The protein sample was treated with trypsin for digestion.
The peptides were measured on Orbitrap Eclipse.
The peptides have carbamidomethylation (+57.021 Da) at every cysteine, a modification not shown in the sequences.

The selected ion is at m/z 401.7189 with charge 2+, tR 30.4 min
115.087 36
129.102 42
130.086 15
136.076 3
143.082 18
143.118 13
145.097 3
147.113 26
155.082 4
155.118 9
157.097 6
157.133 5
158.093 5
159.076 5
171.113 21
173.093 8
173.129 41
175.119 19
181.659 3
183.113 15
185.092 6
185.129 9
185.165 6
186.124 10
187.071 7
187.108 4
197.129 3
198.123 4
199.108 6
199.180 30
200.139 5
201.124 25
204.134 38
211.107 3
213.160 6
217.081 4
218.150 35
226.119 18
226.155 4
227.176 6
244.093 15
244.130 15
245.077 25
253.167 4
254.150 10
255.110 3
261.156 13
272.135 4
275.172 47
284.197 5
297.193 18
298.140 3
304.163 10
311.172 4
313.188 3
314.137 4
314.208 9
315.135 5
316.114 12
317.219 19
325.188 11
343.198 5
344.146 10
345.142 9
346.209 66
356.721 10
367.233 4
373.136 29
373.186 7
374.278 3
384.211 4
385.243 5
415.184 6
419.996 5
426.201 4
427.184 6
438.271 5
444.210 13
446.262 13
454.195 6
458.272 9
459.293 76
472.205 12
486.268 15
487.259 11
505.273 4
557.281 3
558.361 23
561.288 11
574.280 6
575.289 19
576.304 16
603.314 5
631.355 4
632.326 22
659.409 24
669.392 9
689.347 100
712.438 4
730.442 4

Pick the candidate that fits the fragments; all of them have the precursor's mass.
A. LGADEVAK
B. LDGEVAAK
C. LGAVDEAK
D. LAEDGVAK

Choice A, LGADEVAK. Count the b and y ions that match: 8 for A, 4 for B, 6 for C and 5 for D.

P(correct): 99%
Ion assignments:
147.113: y1
218.150: y2
317.219: y3
446.262: y4
561.288: y5
632.326: y6
689.347: y7
171.113: b2
129.102: y1-H2O
130.086: y1-NH3
200.139: y2-H2O
201.124: y2-NH3
143.118: a2
244.093: internal GAD
316.114: internal ADE
344.146: internal DEV
373.136: internal GADE
415.184: internal ADEV
Looks chimeric with: AATVIAAGK, charge 2, m/z 401.25; its peaks: b2 143.082, y2 204.134, b3 244.130, y3 275.172, b4 343.198, y4 346.209, y5 459.293, y6 558.361, y7 659.409, y8 730.442